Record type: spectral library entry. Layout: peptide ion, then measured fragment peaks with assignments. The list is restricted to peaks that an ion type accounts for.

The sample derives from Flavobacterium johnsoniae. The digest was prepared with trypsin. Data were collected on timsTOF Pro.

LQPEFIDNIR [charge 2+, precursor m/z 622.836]
[
• 1003.522=100 [y(8)]
• 502.267=44 [y(8)(2+)]
• 777.434=28 [y(6)]
• 630.354=22 [y(5)]
• 402.246=6 [y(3)]
• 517.268=5 [y(4)]
• 500.239=5 [y(4)-NH3]
• 225.125=5 [b(2)-NH3]
• 906.468=5 [y(7)]
• 614.319=5 [parent-NH3(2+)]
• 1131.570=3 [y(9)]
]
Probability: 0.99

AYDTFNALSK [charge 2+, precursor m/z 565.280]
[
• 895.441=100 [y(8)]
• 780.425=38 [y(7)]
• 679.379=35 [y(6)]
• 521.257=20 [y(9)-NH3(2+)]
• 347.233=12 [y(3)]
• 234.142=8 [y(2)]
• 363.168=5 [int. TFN]
]
Probability: 0.99

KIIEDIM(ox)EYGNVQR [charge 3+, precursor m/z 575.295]
[
• 712.422=100 [b(6)]
• 573.308=80 [y(5)]
• 736.372=75 [y(6)]
• 516.291=30 [y(4)]
• 599.334=30 [b(5)]
• 988.490=20 [b(8)]
• 865.423=19 [y(7)]
• 221.090=14 [int. YG]
• 303.173=13 [y(2)]
• 506.723=12 [y(8)(2+)]
• 554.263=12 [y(9)-H2O(2+)]
• 390.165=9 [int. IM(ox)E]
• 440.150=9 [int. M(ox)EY]
• 430.236=8 [b(7)(2+)]
]
Probability: 0.99